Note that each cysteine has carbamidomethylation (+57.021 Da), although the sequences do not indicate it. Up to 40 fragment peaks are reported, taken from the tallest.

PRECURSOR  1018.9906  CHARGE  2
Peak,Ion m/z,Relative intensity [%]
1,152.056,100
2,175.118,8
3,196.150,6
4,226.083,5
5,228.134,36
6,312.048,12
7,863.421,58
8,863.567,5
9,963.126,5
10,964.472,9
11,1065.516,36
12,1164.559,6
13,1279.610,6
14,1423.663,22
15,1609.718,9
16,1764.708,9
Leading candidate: VQLSGEGSDVTTPSSAASTSR
Match confidence: 0.90
Other candidates: none found
Formula: C81H137N25O36
Calculated monoisotopic mass: 2035.9658 Da
Intensity explained: 55%
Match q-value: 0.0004
Organism: Caenorhabditis elegans
Measured neutral mass: 2035.967 Da
Order not shown by the fragments: V1-Q2, L3-S4, G5-E6, G7-S8, D9-V10, P13-S20
What each peak is:
175.118 → y1
863.421 → y9
964.472 → y10
1065.516 → y11
1279.610 → y13
1423.663 → y15
1609.718 → y17
228.134 → b2

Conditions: Taxonomy: Caenorhabditis elegans. Sample conditions: material: whole worm lysate, RNA bait pulldown; time: gravid adult; medium: NGM plates with E. coli HB101. enzyme=trypsin. Spectrometer: Q Exactive. Fragments with a clear isotope pattern were recalculated as singly charged ions.